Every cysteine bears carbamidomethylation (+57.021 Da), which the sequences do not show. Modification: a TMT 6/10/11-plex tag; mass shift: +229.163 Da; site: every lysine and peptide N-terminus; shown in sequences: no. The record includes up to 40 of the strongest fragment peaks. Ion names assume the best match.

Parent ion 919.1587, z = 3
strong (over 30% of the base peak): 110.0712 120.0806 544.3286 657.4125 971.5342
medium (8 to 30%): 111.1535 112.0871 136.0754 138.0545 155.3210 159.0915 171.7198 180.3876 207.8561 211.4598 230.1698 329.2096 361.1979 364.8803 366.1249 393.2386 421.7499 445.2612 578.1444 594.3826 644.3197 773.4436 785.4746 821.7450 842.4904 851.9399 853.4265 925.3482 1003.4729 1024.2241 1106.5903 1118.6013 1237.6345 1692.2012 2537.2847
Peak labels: y2 = 361.1979; y5 = 773.4436; y7 = 1106.5903; y8 = 1237.6345; b2 = 445.2612; b3 = 544.3286; b4 = 657.4125; b5 = 785.4746; b6 = 842.4904; b7 = 971.5342; b8 = 1118.6013; immonium R-NH3 = 112.0871; immonium F = 120.0806; immonium W = 159.0915; whole tag = 230.1698
Peptide: SQVIQGEFLSSLMWFWILWR 0.99
Mods: only the fixed ones; Elemental formula: C131[13C]4H196N29[15N]O30S; Calculated mass: 2754.4559 Da; Protein match: NADH dehydrogenase [ubiquinone] 1 beta subcomplex subunit 2, mitochondrial (Ndufb2, Q9CPU2); Position in protein: 53-72

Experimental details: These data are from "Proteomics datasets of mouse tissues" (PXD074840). Organism of origin: Mus musculus. Tissue-resolved proteome and N-glycoproteome atlas of adult male and female C57BL/6N mice across many tissues. Each tissue was analysed as a TMT 11-plex set of five males and five females plus a pooled reference. Recorded for this sample: strain: C57BL/6N; sex: male and female mixed in TMT set. Protease used: trypsin. Instrument: Orbitrap Exploris 240 (fragmentation by HCD).